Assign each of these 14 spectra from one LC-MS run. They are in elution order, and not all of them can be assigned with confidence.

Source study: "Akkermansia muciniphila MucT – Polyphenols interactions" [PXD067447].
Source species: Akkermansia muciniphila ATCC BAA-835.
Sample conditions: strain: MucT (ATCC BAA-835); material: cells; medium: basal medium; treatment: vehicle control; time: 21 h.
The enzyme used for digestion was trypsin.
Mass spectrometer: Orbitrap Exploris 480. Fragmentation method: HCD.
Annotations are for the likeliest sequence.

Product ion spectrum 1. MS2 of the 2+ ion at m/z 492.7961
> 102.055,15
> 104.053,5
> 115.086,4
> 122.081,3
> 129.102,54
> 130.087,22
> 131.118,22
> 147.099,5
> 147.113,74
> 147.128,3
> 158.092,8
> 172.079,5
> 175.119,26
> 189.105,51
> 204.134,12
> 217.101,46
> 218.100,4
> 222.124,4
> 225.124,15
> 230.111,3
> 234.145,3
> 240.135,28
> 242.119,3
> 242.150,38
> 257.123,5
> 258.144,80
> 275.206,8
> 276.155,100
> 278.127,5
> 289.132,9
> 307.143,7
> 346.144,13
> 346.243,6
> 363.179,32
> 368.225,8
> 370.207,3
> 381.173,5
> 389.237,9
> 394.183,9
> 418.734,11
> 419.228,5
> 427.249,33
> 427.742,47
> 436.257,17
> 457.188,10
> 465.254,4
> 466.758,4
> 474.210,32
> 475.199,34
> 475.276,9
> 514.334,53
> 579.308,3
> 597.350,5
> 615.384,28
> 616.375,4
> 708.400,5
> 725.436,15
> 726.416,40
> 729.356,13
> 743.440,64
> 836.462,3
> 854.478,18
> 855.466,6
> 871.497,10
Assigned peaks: 147.11 is y1 | 743.44 is y7 | 129.10 is y1-H2O | 514.33 is y5 | 427.74 is y8-NH3^2 | 726.42 is y7-NH3 | 242.15 is b2 | 427.25 is y8-H2O^2 | 240.14 is int(PAA) | 615.38 is y6 | 130.09 is y1-NH3 | 854.48 is y8-NH3 | 436.26 is y8^2 | 225.12 is b2-NH3 | 725.44 is y7-H2O | 871.50 is y8 | 275.21 is y2 | 346.24 is y3 | 370.21 is b3
Candidates, best first: {"IQQTPAAKK": "very strong, 99%"}
Backbone bonds with an ion: 7 of 8; Precursor neutral mass: 983.578 Da

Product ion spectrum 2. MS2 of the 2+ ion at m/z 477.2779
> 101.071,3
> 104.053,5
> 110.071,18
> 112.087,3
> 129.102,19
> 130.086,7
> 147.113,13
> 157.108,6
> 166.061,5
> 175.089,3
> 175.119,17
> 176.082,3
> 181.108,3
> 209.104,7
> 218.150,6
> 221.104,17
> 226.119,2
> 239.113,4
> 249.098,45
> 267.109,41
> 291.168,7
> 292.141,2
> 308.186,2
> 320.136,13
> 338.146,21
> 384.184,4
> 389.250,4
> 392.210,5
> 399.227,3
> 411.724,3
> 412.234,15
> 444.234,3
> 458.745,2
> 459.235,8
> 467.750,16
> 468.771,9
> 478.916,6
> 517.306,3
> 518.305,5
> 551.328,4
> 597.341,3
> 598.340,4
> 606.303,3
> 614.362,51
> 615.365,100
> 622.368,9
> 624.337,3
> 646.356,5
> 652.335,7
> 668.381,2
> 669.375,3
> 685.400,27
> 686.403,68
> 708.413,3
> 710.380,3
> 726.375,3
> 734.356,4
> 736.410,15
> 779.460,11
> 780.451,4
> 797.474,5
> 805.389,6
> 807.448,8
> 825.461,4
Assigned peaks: 129.10 is y1-H2O | 736.41 is b7 | 147.11 is y1 | 622.37 is b6 | 468.77 is precursor-NH3^2 | 807.45 is b8 | 130.09 is y1-NH3 | 218.15 is y2 | 551.33 is b5 | 112.09 is imm(R-NH3) | 708.41 is a7 | 399.23 is y8^2
Candidates, best first: {"RPPLSANAK": "strong, 90%"}
Backbone bonds with an ion: 5 of 8; Precursor neutral mass: 952.541 Da
Likely also present: EHAPQTIR (2+, m/z 476.25): 175.12 is y1 | 267.11 is b2 | 338.15 is b3 | 389.25 is y3 | 517.31 is y4 | 614.36 is y5 | 685.40 is y6

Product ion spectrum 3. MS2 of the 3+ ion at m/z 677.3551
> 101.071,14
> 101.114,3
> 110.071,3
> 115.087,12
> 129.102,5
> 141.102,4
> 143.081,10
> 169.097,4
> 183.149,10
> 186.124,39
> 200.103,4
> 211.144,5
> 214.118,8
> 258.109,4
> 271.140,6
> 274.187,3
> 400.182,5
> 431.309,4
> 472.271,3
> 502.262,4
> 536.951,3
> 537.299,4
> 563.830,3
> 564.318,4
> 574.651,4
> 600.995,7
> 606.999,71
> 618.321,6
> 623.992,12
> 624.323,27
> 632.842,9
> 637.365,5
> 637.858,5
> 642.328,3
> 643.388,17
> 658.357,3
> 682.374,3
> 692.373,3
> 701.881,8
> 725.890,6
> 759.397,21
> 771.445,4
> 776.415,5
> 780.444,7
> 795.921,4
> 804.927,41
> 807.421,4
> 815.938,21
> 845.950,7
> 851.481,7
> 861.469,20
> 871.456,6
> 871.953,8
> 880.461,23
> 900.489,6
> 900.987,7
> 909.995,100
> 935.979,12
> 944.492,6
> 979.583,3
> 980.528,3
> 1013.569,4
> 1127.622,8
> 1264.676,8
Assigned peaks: 880.46 is y14^2 | 759.40 is y12^2 | 815.94 is y13^2 | 643.39 is y5 | 101.07 is imm(Q) | 935.98 is y15-NH3^2 | 115.09 is a2 | 143.08 is b2 | 701.88 is y11^2 | 871.95 is y14-NH3^2 | 851.48 is y7 | 780.44 is y6 | 871.46 is y14-H2O^2 | 271.14 is b3 | 944.49 is y15^2 | 637.37 is y10^2 | 129.10 is y1-H2O | 400.18 is b4 | 431.31 is y3 | 807.42 is y13-NH3^2 | 110.07 is imm(H) | 563.83 is y9^2 | 979.58 is y8
Candidates, best first: {"AAQELDEFFKAHPDRKK": "very strong, 99%"}
Backbone bonds with an ion: 12 of 16; Precursor neutral mass: 2029.043 Da
Likely also present: NVPLGTSVHNIEIRPGSGGK (3+, m/z 678.04): 214.12 is b2 | 502.26 is y6 | 771.45 is y8 | 900.49 is y9 | 1013.57 is y10 | 1127.62 is y11 | 1264.68 is y12

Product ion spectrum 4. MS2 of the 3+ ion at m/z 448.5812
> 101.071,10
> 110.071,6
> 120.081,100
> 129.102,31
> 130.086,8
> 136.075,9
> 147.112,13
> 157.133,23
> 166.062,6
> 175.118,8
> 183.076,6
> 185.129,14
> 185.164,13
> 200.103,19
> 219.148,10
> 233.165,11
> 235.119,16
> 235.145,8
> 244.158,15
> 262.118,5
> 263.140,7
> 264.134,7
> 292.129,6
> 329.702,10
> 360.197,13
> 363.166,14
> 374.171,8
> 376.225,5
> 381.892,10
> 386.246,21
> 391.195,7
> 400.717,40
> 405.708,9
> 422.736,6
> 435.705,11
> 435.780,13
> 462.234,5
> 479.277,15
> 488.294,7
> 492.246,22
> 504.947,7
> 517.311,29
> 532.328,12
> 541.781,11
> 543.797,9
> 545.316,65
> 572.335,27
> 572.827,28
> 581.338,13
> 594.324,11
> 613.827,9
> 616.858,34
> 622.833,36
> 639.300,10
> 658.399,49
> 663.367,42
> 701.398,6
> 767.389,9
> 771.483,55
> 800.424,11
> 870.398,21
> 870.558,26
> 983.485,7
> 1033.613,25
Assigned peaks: 622.83 is y11^2 | 129.10 is a2 | 244.16 is y4^2 | 479.28 is y8^2 | 594.32 is y10^2 | 613.83 is y11-H2O^2 | 543.80 is y9^2 | 175.12 is y1 | 422.74 is y7^2
Candidates, best first: {"VGTELEIDVRGR": "strong, 90%"}
Backbone bonds with an ion: 7 of 11; Precursor neutral mass: 1342.722 Da
Likely also present: IAQYVLLGKGGAR (3+, m/z 449.27): 185.13 is b2 | 360.20 is y4 | 488.29 is y5 | 545.32 is y6 | 658.40 is y7 | 771.48 is y8 | 1033.61 is y10

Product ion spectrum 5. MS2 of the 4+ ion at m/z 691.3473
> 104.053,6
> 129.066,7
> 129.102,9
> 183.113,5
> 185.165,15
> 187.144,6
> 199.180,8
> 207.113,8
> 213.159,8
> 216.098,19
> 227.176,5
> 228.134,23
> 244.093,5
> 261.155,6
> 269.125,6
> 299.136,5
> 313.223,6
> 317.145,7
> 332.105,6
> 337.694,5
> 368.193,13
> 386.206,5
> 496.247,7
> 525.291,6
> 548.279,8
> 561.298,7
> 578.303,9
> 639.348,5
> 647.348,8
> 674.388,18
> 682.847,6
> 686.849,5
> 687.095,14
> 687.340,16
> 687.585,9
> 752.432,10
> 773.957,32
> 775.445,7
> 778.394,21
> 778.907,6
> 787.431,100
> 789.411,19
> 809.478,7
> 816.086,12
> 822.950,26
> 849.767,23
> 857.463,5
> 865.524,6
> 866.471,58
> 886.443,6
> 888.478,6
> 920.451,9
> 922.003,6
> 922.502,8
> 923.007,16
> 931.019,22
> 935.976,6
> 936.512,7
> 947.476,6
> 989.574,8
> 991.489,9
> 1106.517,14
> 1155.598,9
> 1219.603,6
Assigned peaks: 849.77 is y21^3 | 778.39 is y19^3 | 216.10 is b2 | 789.41 is y6 | 674.39 is y5 | 687.34 is precursor-NH3^4+i | 1106.52 is y9 | 687.10 is precursor-NH3^4 | 816.09 is y20^3 | 991.49 is y8 | 129.10 is y1-H2O | 687.59 is precursor-NH3^4+2i | 920.45 is y7 | 317.15 is b3 | 496.25 is y8^2 | 561.30 is y4 | 886.44 is b15^2 | 1219.60 is y10 | 104.05 is imm(M) | 686.85 is precursor-H2O^4 | 299.14 is b3-H2O | 337.69 is y5^2 | 386.21 is y6-H2O^2
Candidates, best first: {"TNTISEREKQDQLLDAMDLEREK": "strong, 90%"}
Backbone bonds with an ion: 10 of 22; Precursor neutral mass: 2761.360 Da
Likely also present: AGVISAPEGSTLTLKVSASQR (3+, m/z 691.38): 129.07 is b2 | 228.13 is b3 | 548.28 is y5 | 647.35 is y6 | 775.45 is y7 | 989.57 is y9

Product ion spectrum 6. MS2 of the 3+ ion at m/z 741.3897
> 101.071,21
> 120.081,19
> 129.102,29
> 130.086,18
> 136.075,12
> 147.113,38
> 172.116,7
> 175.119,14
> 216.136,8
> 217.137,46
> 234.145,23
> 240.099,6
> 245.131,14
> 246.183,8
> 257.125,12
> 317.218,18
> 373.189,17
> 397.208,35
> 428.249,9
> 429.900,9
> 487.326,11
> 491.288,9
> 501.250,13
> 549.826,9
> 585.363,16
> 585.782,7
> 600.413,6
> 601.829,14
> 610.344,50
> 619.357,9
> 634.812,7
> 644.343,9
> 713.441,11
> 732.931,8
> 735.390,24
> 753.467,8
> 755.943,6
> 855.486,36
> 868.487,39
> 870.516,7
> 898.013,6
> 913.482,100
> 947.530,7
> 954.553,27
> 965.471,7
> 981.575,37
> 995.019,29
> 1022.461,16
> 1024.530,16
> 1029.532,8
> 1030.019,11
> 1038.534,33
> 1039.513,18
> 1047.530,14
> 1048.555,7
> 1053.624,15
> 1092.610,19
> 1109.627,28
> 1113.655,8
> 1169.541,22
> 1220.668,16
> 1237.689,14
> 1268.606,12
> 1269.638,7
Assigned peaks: 913.48 is b18^2 | 147.11 is y1 | 855.49 is b9 | 397.21 is y3 | 1038.53 is b20^2 | 995.02 is b19^2 | 129.10 is y1-H2O | 954.55 is b10 | 735.39 is precursor-H2O^3 | 234.15 is y2 | 1169.54 is y10 | 120.08 is imm(F) | 130.09 is y1-NH3 | 1024.53 is y20-H2O^2 | 1022.46 is y9 | 1053.62 is b11 | 1268.61 is y11 | 136.08 is imm(Y) | 1030.02 is b20-NH3^2 | 428.25 is b9^2 | 1029.53 is b20-H2O^2 | 216.14 is y2-H2O | 634.81 is y11^2 | 755.94 is b15^2
Candidates, best first: {"RAPIFVGGGVVFGPRPCDYSK": "strong, 90%"}
Backbone bonds with an ion: 8 of 20; Precursor neutral mass: 2221.147 Da

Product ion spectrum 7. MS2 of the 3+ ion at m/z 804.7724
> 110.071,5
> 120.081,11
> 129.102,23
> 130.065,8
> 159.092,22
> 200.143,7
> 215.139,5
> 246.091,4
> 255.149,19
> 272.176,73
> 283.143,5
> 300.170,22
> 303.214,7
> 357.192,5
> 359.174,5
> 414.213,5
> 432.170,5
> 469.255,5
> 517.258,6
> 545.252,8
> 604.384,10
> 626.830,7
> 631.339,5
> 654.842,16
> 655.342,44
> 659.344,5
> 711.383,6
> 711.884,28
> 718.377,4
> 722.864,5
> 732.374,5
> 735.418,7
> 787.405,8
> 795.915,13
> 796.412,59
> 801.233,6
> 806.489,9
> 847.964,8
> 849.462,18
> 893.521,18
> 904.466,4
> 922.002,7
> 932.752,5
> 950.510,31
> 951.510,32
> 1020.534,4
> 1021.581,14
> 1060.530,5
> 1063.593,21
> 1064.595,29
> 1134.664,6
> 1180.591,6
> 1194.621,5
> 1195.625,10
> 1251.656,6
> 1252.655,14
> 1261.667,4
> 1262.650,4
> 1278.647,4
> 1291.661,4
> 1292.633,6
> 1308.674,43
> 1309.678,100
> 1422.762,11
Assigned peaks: 129.10 is y1-H2O | 893.52 is y8 | 1021.58 is y9 | 120.08 is imm(F) | 806.49 is y7 | 847.96 is y16^2 | 303.21 is y2 | 1134.66 is y10 | 215.14 is a2 | 1060.53 is b10 | 1278.65 is b12 | 718.38 is b6
Candidates, best first: {"ELAEKFPSSAFALQSGGYLLRK": "strong, 90%"}
Backbone bonds with an ion: 7 of 21; Precursor neutral mass: 2411.295 Da
Likely also present: WLGGMLTNMSTIRK (2+, m/z 804.43): 300.17 is b2 | 357.19 is b3 | 414.21 is b4 | 545.25 is b5 | 735.42 is y6 | 849.46 is y7 | 950.51 is y8 | 1063.59 is y9 | 1251.66 is y11 | 1308.67 is y12

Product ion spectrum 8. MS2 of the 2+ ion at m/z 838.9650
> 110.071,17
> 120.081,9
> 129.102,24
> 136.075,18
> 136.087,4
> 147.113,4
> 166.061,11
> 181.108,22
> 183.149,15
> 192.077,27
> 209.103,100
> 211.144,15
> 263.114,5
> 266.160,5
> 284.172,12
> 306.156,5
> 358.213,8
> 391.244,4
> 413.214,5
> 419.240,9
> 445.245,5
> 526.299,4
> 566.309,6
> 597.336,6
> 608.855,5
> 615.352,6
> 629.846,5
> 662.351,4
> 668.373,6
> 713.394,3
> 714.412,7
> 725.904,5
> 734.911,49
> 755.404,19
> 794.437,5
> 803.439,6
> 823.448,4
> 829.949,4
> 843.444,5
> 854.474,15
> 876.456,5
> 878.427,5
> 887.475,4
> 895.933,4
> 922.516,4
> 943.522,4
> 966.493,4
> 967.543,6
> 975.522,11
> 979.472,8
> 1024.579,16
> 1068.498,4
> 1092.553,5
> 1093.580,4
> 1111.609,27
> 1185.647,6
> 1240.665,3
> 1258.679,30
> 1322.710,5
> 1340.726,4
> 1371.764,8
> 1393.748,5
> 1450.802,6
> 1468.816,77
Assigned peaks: 209.10 is b2 | 1468.82 is y14 | 734.91 is y14^2 | 1258.68 is y12 | 1111.61 is y11 | 129.10 is y1-H2O | 181.11 is a2 | 755.40 is y7 | 110.07 is imm(H) | 1024.58 is y10 | 854.47 is y8 | 211.14 is int(PL) | 183.15 is int(PL-CO) | 284.17 is y2 | 419.24 is b4 | 120.08 is imm(F) | 358.21 is int(PLF) | 1371.76 is y13 | 668.37 is y6 | 615.35 is int(PLFSGL) | 566.31 is b5 | 597.34 is y5 | 1450.80 is y14-H2O | 803.44 is y15^2 | 794.44 is y15-H2O^2 | 725.90 is y14-H2O^2 | 629.85 is y12^2 | 445.25 is int(PLFS) | 413.21 is y3 | 306.16 is b3 | 266.16 is y2-H2O | 1393.75 is b14 | 922.52 is b9 | 829.95 is precursor-H2O^2 | 526.30 is y4 | 147.11 is y1 | 391.24 is a4 | 823.45 is b8 | 1240.67 is y12-H2O
Candidates, best first: {"AHPLFSGLVSAALEHK": "very strong, 99%"}
Backbone bonds with an ion: 14 of 15; Precursor neutral mass: 1675.915 Da

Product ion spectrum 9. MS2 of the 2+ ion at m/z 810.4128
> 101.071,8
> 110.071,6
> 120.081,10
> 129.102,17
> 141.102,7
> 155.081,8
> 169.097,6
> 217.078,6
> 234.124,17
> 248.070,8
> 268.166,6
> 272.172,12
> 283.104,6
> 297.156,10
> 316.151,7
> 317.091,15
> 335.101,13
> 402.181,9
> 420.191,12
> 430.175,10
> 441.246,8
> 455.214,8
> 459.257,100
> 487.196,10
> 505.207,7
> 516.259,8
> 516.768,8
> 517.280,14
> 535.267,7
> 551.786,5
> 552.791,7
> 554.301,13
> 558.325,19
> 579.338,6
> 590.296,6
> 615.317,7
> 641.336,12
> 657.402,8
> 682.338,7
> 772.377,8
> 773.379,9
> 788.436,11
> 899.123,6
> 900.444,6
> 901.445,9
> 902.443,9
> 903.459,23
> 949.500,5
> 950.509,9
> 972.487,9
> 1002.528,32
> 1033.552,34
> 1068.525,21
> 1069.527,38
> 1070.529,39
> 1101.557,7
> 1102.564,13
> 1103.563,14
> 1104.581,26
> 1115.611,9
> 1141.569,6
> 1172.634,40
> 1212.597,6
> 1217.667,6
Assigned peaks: 459.26 is y4 | 1172.63 is y11 | 1002.53 is y9 | 903.46 is y8 | 558.33 is y5 | 129.10 is y1-H2O | 317.09 is b4-H2O | 335.10 is b4 | 788.44 is y7 | 487.20 is b6-H2O | 430.18 is b5-H2O | 1115.61 is y10 | 101.07 is imm(Q) | 248.07 is b3 | 441.25 is y4-H2O | 505.21 is b6
Candidates, best first: {"SGCSIGIVDMVVPSQK": "very strong, 99%"}
Backbone bonds with an ion: 9 of 15; Precursor neutral mass: 1618.811 Da

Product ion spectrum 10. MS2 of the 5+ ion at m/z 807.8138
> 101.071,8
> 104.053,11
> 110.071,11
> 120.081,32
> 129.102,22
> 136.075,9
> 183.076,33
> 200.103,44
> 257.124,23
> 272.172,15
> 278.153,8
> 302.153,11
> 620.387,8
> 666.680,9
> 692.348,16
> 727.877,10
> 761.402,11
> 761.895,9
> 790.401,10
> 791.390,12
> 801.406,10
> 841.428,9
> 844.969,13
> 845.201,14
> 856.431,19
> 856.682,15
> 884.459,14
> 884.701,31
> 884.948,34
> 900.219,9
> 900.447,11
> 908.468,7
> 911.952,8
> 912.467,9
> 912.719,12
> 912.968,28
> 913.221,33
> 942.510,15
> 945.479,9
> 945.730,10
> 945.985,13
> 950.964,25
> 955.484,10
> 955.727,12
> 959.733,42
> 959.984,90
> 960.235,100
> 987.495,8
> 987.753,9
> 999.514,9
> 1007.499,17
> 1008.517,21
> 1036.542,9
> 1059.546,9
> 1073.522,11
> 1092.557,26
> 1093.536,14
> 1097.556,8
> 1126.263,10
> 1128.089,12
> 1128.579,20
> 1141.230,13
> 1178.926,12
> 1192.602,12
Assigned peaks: 200.10 is b2 | 183.08 is b2-NH3 | 120.08 is imm(F) | 1092.56 is y19^2 | 950.96 is y16^2 | 257.12 is b3 | 129.10 is y1-H2O | 1007.50 is y17^2 | 1141.23 is y30^3 | 1178.93 is y31^3 | 104.05 is imm(M) | 900.45 is y15^2 | 302.15 is int(GMI) | 110.07 is imm(H) | 727.88 is y12^2 | 1059.55 is b20-NH3^2 | 101.07 is imm(Q) | 1097.56 is y29^3 | 620.39 is y5 | 278.15 is y2
Candidates, best first: {"AQGMILMDDSLRALHQAGLITTEDCIFRAEDKTIMK": "strong, 90%"}
Backbone bonds with an ion: 12 of 35; Precursor neutral mass: 4034.033 Da

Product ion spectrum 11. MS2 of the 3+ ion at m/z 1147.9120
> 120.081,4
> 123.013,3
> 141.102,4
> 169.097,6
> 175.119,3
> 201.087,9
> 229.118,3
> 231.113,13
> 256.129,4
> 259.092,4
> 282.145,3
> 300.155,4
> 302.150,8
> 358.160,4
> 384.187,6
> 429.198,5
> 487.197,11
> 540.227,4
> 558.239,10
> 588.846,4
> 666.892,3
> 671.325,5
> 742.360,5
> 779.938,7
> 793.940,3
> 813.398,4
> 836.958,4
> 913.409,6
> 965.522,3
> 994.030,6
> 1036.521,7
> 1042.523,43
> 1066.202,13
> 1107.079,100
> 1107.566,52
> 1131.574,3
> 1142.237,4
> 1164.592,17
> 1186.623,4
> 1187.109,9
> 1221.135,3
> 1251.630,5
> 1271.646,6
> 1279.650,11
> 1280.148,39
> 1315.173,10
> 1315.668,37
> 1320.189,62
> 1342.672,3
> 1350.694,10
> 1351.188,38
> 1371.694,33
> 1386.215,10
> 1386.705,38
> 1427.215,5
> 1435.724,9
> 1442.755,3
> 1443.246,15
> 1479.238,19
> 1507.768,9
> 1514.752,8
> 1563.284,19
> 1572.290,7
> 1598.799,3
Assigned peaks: 1563.28 is y28-NH3^2 | 1279.65 is y22^2 | 1350.69 is y24^2 | 1315.17 is y23^2 | 558.24 is b5 | 1386.22 is y25^2 | 201.09 is b2 | 429.20 is b4 | 671.33 is b6 | 742.36 is b7 | 1142.24 is precursor-NH3^3 | 813.40 is b8 | 300.16 is b3 | 540.23 is b5-H2O | 1186.62 is y20^2 | 120.08 is imm(F) | 1442.76 is y26^2 | 793.94 is y14^2 | 282.15 is b3-H2O | 175.12 is y1
Candidates, best first: {"EAVEELAAAGEWQELNDRFYKTLAFGTGGLR": "strong, 90%"}
Backbone bonds with an ion: 11 of 30; Precursor neutral mass: 3440.714 Da

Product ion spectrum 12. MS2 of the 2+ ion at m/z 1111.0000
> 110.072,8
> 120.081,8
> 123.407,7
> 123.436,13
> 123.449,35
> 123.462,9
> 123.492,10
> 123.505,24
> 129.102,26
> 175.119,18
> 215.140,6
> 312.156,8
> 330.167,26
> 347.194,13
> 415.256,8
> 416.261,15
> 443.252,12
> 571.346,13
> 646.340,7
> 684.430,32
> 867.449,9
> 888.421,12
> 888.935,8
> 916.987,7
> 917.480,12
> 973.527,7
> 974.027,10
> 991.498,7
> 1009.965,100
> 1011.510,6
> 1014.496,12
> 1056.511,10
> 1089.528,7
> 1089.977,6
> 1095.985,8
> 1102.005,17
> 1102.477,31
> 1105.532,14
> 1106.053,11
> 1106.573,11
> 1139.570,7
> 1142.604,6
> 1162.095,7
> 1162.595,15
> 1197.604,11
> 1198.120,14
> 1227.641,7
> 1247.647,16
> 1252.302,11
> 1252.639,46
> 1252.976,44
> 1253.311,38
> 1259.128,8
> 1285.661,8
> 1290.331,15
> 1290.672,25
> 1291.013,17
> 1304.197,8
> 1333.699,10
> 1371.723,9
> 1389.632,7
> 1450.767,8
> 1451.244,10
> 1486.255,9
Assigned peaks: 1009.97 is y16^2 | 1102.48 is precursor-NH3^2 | 175.12 is y1 | 1102.01 is precursor-H2O^2 | 416.26 is y3 | 888.42 is y14^2 | 120.08 is imm(F) | 1389.63 is y11
Candidates, best first: {"SDNEVMRFCQSFMTELQR": "strong, 90%"}
Backbone bonds with an ion: 5 of 17; Precursor neutral mass: 2219.985 Da

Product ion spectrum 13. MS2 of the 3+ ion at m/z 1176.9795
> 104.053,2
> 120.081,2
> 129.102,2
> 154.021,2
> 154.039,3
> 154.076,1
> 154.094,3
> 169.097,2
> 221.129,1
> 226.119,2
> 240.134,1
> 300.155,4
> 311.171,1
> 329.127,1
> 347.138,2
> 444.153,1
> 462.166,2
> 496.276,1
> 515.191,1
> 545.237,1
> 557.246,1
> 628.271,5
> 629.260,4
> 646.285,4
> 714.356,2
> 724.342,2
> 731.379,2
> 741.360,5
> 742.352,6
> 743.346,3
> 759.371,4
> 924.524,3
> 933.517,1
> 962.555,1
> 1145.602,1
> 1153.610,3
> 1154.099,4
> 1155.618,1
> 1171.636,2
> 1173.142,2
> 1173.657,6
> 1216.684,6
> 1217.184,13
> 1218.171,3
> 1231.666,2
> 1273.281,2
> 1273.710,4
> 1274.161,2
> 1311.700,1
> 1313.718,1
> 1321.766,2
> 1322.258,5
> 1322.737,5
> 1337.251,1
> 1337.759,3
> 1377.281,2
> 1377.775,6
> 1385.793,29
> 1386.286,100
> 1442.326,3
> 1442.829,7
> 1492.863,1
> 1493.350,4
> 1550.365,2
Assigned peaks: 1385.79 is y25^2 | 1217.18 is y22^2+i | 1442.83 is y26^2+i | 742.35 is b7-NH3 | 1377.78 is y25-NH3^2+i | 1216.68 is y22^2 | 741.36 is b7-H2O | 628.27 is b6-H2O | 646.29 is b6 | 300.16 is b3 | 629.26 is b6-NH3 | 759.37 is b7 | 924.52 is y16-NH3^2 | 1442.33 is y26^2 | 1337.76 is y24^2+i | 129.10 is y1-H2O | 1377.28 is y25-NH3^2 | 731.38 is a7 | 104.05 is imm(M) | 347.14 is int(MNT) | 462.17 is int(DMNT) | 545.24 is b5 | 329.13 is int(MNT-H2O) | 1337.25 is y24^2 | 1492.86 is y27^2
Candidates, best first: {"LADMNTLPQISPQAALNLVRNMAEGLLTLHRK": "weak, 60%", "something unlisted": "weak, 40%"}
Precursor neutral mass: 3527.917 Da

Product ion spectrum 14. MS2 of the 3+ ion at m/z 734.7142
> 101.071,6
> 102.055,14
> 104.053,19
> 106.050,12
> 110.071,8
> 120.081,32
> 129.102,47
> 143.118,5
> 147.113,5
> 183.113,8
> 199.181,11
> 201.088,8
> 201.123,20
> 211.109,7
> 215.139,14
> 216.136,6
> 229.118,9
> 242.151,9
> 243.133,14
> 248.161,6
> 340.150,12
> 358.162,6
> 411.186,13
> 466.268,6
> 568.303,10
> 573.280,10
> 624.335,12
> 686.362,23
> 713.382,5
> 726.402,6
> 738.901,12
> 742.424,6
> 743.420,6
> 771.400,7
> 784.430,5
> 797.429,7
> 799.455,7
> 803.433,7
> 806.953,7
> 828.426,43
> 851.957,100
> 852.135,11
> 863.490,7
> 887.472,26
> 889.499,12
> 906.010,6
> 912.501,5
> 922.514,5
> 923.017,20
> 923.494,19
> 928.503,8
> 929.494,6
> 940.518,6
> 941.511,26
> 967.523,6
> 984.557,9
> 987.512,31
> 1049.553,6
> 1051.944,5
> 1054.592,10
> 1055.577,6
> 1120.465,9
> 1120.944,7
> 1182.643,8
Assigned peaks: 851.96 is y15^2 | 120.08 is imm(F) | 987.51 is y18^2 | 887.47 is y16^2 | 201.12 is a2 | 104.05 is imm(M) | 102.06 is a1 | 411.19 is b4-H2O | 340.15 is b3-H2O | 738.90 is y13^2 | 229.12 is b2 | 211.11 is b2-H2O | 803.43 is y14^2 | 358.16 is b3 | 784.43 is y6-NH3
Candidates, best first: {"EVEAAPEAMAAALFDLLRER": "strong, 90%"}
Backbone bonds with an ion: 6 of 19; Precursor neutral mass: 2201.121 Da